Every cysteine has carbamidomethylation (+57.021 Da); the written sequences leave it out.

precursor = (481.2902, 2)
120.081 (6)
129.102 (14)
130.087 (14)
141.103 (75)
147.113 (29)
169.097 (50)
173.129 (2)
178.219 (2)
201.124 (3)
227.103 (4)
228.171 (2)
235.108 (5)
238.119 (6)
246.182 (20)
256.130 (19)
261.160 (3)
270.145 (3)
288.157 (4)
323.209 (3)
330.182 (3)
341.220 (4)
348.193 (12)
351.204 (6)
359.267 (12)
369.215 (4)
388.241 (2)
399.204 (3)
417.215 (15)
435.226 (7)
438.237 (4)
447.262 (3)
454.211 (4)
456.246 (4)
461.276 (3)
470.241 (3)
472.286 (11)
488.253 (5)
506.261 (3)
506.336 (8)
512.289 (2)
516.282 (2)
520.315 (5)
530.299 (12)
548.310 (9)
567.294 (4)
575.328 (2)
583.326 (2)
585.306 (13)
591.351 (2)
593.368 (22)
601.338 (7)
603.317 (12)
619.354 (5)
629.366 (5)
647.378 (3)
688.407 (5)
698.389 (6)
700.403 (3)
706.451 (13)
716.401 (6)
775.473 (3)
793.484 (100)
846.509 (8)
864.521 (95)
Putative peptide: PASLSFLVK
Match probability: 99%
Runners-up: none in contention
Mods: none
Molecular formula: C46H76N10O12
Calculated monoisotopic mass: 960.5644 Da
Error: +1.5 ppm
Explained intensity: 86%
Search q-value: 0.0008
Source protein: Protein scribble homolog (SCRIB, Q14160)
Observed mass: 960.566 Da
Cleavage: one end was not made by the enzyme
Interpreted peaks:
* 147.113 = y1
* 246.182 = y2
* 359.267 = y3
* 506.336 = y4
* 593.368 = y5
* 706.451 = y6
* 793.484 = y7
* 864.521 = y8
* 169.097 = b2
* 256.130 = b3
* 369.215 = b4
* 456.246 = b5
* 603.317 = b6
* 716.401 = b7
* 129.102 = y1-H2O
* 130.087 = y1-NH3
* 228.171 = y2-H2O
* 775.473 = y7-H2O
* 388.241 = y7-H2O^2
* 846.509 = y8-H2O
* 238.119 = b3-H2O
* 351.204 = b4-H2O
* 438.237 = b5-H2O
* 585.306 = b6-H2O
* 698.389 = b7-H2O
* 141.103 = a2
* 341.220 = a4
* 688.407 = a7
* 472.286 = precursor-H2O^2
* 173.129 = int(SL-CO)
* 201.124 = int(SL)
* 235.108 = int(SF)
* 261.160 = int(FL)
* 270.145 = int(SLS-H2O)
* 288.157 = int(SLS)
* 330.182 = int(LSF-H2O)
* 348.193 = int(LSF)
* 435.226 = int(SLSF)
* 447.262 = int(SFLV)
* 461.276 = int(LSFL)
* 120.081 = immonium F

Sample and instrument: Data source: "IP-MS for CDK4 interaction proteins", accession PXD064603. Organism(s): Homo sapiens. Peptides were generated by digestion with trypsin. Instrument and fragmentation method: Orbitrap Fusion Lumos, HCD.